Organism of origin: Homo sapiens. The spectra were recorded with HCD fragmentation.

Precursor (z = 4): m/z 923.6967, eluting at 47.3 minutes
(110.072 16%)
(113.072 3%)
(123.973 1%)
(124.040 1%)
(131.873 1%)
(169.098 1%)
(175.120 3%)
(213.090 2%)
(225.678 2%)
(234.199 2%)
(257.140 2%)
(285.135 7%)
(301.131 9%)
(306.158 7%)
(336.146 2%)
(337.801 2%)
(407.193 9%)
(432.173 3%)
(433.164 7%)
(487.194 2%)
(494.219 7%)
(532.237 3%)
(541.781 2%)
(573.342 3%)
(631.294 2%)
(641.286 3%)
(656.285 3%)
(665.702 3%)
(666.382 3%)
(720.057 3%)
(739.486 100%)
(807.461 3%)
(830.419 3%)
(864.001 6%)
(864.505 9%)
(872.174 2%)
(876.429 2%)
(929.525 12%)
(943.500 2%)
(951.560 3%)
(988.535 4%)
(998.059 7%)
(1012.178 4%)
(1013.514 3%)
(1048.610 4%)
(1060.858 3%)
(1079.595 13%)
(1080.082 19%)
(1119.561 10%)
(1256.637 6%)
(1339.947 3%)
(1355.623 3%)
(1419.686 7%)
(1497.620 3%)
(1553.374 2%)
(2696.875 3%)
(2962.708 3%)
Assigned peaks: y_1 +R 175.120; y_6 739.486; y_8 +PD 951.560; y_9 +P 1048.610; y_10++ +P 573.342; y_14++ 807.461; y_15++ +L 864.001; y_16++ +M 929.525; y_17++ +H 998.059; y_17+++ 665.702; y_18++ +Y 1079.595; y_18+++ 720.057; b_6++ 336.146; PA internal 169.098; HF-CO internal 257.140; HF internal 285.135; YH internal 301.131; PAH internal 306.158; PPPD internal 407.193; YHM internal 432.173; HFSD internal 487.194; Imm-H 110.072; y_15++ isotope 864.505
Suggested sequence: MPAHFSDSAQ(deam)TEAC(cam)YHMLSRPQPPPDPLLLQR
How sure: low
Other contenders: MPAHFSDSAQTEAC(cam)YHMLSRPQPPPDPLLLQR as its M+1 isotope, low
Species: Homo sapiens
Observed mass: 3690.758 Da